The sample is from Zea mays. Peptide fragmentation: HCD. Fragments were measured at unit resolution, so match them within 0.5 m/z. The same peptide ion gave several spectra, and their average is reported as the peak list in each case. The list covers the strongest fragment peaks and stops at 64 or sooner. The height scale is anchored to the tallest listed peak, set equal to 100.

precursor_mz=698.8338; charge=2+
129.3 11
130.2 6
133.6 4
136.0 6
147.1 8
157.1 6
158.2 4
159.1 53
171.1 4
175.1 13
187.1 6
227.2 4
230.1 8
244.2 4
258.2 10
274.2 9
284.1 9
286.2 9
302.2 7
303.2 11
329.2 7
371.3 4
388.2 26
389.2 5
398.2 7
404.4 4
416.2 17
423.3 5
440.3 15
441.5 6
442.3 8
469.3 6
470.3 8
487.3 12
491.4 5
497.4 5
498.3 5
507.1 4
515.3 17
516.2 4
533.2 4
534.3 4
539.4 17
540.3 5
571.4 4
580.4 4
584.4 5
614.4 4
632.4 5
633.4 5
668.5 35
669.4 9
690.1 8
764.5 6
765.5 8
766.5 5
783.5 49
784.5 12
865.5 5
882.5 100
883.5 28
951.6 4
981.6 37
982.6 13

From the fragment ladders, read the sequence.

The neutral mass is 1395.653 Da for the 2+ precursor at m/z 698.8338.

Here is the y series, read from the C-terminus and starting from water plus a proton (19.018):
y1 175.1: +156.1 = R
y2 303.2: +128.1 = K/Q
y3 440.3: +137.1 = H
y4 539.4: +99.1 = V
y5 668.5: +129.1 = E
y6 783.5: +115.0 = D
y7 882.5: +99.0 = V
y8 981.6: +99.1 = V
MH+ - last y ion: 415.1 = unidentified residues

The b ladder begins at 1.007 (a proton) and is read from the N-terminus:
b(n) 230.1: +229.1 = a gap that fits D + N, or K/Q + T (order open)
b(n) 416.2: +186.1 = W
b(n) 515.3: +99.1 = V
b(n) 614.4: +99.1 = V

So far the sequence reads <gap 229.1>WVVDEVH(K/Q)R, with masses in place of the unread parts.

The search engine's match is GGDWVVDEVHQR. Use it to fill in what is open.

GGD weighs 229.070, for the gap of 229.1.
Calculated mass 1395.653 Da; observed 1395.653 Da.

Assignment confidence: 0.99
Peak labels: y7 (882.5), imm W (159.1), y6 (783.5), y8 (981.6), y5 (668.5), y7+i (883.5), a4 (388.2), b4 (416.2), b5 (515.3), y4 (539.4), y3 (440.3), y8+i (982.6), y1 (175.1), y6+i (784.5), a5 (487.3), y2 (303.2), y2-NH3 (286.2), y5+i (669.4), b3 (230.1), y6-H2O (765.5), b4-H2O (398.2), y1-H2O (157.1), y3+i (441.5), y7-NH3 (865.5), y8²⁺ (491.4), y9²⁺ (584.4), y3-NH3 (423.3), y6-H2O+i (766.5), y4+i (540.3), b5-H2O (497.4), b6 (614.4), b5+i (516.2)